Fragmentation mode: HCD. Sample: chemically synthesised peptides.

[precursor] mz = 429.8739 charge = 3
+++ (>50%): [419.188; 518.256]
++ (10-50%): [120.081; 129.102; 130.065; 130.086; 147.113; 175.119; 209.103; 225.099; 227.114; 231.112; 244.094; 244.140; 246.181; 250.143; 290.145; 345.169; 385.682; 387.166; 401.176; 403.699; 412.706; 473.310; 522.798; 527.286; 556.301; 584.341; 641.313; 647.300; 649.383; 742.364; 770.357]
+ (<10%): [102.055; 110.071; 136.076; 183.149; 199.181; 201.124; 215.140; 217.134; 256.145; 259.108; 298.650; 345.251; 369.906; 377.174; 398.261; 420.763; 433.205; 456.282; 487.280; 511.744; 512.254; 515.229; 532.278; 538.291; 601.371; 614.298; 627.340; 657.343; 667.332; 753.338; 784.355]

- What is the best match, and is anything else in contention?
  1) SRPWNEVEDR, probability 99%

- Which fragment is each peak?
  {"102.06": "Imm-E", "175.12": "y1", "227.11": "b2-NH3", "244.09": "internal NE", "244.14": "b2", "290.15": "y2", "385.68": "b6 2+", "401.18": "y3-H2O", "419.19": "y3", "518.26": "y4", "641.31": "b5", "647.30": "y5", "742.36": "a6", "753.34": "b6-NH3", "770.36": "b6"}

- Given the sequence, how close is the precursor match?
  m/z (calc) = 429.8741; error = -0.4 ppm.